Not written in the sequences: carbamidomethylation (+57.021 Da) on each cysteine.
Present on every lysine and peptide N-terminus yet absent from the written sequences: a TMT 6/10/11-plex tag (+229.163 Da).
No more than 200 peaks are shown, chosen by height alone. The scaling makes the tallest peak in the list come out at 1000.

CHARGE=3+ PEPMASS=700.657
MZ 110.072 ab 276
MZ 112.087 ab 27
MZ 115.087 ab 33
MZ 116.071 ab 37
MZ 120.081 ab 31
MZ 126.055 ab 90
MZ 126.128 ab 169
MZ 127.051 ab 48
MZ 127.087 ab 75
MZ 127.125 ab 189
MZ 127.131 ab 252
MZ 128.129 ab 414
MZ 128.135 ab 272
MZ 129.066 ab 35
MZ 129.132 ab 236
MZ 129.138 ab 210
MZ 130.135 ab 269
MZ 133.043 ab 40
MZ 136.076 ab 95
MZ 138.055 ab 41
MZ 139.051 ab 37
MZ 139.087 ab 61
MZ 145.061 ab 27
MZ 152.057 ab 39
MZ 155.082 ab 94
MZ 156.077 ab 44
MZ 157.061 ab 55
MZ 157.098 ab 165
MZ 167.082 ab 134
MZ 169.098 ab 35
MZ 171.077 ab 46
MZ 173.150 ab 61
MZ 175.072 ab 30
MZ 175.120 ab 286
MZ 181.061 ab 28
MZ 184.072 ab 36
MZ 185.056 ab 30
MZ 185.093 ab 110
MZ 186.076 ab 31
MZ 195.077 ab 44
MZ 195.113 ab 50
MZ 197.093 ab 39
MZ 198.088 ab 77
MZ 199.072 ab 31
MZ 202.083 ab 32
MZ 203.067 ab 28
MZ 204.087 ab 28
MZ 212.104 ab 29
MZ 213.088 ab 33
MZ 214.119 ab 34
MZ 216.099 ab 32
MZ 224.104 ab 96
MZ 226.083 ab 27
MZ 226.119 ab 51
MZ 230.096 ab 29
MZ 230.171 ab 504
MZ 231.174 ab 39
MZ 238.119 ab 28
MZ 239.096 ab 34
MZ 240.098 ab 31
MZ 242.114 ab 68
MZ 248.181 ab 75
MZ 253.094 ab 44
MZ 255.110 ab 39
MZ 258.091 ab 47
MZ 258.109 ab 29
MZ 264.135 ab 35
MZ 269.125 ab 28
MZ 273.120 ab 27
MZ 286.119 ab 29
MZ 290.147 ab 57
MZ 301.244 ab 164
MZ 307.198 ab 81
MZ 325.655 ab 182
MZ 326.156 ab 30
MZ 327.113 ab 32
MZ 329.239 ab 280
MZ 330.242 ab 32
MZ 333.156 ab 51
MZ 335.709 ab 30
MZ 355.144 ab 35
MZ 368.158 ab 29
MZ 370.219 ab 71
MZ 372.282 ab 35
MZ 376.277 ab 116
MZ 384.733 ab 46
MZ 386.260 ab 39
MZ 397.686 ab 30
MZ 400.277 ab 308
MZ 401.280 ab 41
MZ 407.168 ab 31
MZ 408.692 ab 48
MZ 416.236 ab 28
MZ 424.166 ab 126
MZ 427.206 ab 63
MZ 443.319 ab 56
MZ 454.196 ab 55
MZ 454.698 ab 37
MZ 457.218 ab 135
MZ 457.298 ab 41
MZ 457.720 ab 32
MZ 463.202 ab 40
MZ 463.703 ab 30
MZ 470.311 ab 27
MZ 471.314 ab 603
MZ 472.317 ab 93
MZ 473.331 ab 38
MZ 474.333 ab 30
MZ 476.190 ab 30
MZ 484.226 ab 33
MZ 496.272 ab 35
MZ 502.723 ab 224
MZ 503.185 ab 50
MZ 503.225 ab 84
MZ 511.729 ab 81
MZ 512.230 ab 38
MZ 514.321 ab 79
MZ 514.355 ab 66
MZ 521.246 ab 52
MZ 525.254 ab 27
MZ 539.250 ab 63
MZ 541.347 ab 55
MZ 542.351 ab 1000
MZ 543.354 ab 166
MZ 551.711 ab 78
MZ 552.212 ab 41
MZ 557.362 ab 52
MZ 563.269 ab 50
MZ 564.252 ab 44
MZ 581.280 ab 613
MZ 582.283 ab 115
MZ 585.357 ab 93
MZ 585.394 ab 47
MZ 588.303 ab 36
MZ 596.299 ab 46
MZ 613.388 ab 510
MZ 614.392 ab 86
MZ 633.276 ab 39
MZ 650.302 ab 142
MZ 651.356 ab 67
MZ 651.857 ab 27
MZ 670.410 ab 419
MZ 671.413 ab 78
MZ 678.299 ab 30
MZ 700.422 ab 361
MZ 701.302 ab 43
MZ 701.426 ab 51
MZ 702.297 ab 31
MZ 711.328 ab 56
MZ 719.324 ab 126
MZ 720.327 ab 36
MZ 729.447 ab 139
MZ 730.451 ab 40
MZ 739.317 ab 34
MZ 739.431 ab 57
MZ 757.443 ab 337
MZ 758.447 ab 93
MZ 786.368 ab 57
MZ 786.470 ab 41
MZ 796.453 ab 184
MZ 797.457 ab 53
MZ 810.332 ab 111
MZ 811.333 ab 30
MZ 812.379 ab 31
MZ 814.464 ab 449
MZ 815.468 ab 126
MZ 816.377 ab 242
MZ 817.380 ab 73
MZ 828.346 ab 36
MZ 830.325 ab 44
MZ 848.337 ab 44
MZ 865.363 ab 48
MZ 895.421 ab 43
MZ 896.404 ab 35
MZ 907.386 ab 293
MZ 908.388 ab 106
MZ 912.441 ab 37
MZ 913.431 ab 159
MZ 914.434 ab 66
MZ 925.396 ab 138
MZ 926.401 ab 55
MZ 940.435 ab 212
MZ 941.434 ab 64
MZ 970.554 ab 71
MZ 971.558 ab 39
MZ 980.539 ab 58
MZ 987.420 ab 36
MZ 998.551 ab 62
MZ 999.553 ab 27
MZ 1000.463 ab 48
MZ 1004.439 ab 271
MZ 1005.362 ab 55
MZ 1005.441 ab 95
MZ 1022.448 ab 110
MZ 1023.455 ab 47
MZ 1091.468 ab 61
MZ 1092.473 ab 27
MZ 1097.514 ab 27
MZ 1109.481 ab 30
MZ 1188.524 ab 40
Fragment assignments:
- imm. H, 110.072
- imm. R-NH3, 112.087
- reporter ion, 126.128
- internal GS-H2O, 127.051
- internal GP-CO, 127.087
- reporter ion, 127.125
- reporter ion, 127.131
- reporter ion, 128.129
- reporter ion, 128.135
- internal AG, 129.066
- reporter ion, 129.132
- reporter ion, 129.138
- reporter ion, 130.135
- imm. C(cam), 133.043
- internal GS, 145.061
- internal GP, 155.082
- internal PS-CO, 157.098
- internal PS-H2O, 167.082
- y_1+, 175.120
- internal GSG-H2O, 184.072
- internal PS, 185.093
- internal PP, 195.113
- internal AGS-H2O, 198.088
- internal GSG, 202.083
- internal AAA, 214.119
- internal AGS, 216.099
- internal SGP-H2O, 224.104
- internal PC-CO, 230.096
- intact tag, 230.171
- intact tag isotope, 231.174
- internal SGP, 242.114
- internal HD, 253.094
- internal PC, 258.091
- y_2-NH3+, 273.120
- y_2+, 290.147
- a_1+, 301.244
- y_6-H3PO4++, 325.655
- y_6-H3PO4++ isotope, 326.156
- b_1+, 329.239
- b_1+ isotope, 330.242
- internal PPC, 355.144
- a_2+, 372.282
- b_2+, 400.277
- b_2+ isotope, 401.280
- internal PGHD, 407.168
- y_3+, 427.206
- a_3+, 443.319
- y_8-H3PO4++, 454.196
- y_8-H3PO4++ isotope, 454.698
- b_3+, 471.314
- b_3+ isotope, 472.317
- y_4+, 484.226
- y_9-H3PO4++, 502.723
- y_8++, 503.185
- y_9-H3PO4++ isotope, 503.225
- a_4+, 514.355
- b_4+, 542.351
- b_4+ isotope, 543.354
- y_9++, 551.711
- y_9++ isotope, 552.212
- y_5-H2O+, 563.269
- y_5-NH3+, 564.252
- y_5+, 581.280
- y_5+ isotope, 582.283
- a_5+, 585.394
- b_5+, 613.388
- b_5+ isotope, 614.392
- y_6-H3PO4+, 650.302
- b_6+, 670.410
- b_6+ isotope, 671.413
- a_7+, 729.447
- a_7+ isotope, 730.451
- b_7-H2O+, 739.431
- b_7+, 757.443
- b_7+ isotope, 758.447
- a_8+, 786.470
- b_8-H2O+, 796.453
- b_8-H2O+ isotope, 797.457
- y_7-H3PO4+, 810.332
- y_7-H3PO4+ isotope, 811.333
- b_8+, 814.464
- b_8+ isotope, 815.468
- y_8-H3PO4+, 907.386
- y_8-H3PO4+ isotope, 908.388
- a_10+, 970.554
- a_10+ isotope, 971.558
- b_10-H2O+, 980.539
- b_10+, 998.551
- b_10+ isotope, 999.553
- y_9-H3PO4+, 1004.439
- y_8+, 1005.362
- y_9-H3PO4+ isotope, 1005.441
- y_10-H3PO4+, 1091.468
- y_10-H3PO4+ isotope, 1092.473
- y_11-H3PO4+, 1188.524
Matches:
#1 VAAAAGSGPSPPCS[+79.9663]PGHDR (0.99)
Monoisotopic mass: 2098.9458 Da
Intensity explained: 69%
Species: Mus musculus

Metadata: The sample comes from Mus musculus. The sample: strain: C57BL/6J; material: pancreatic islets.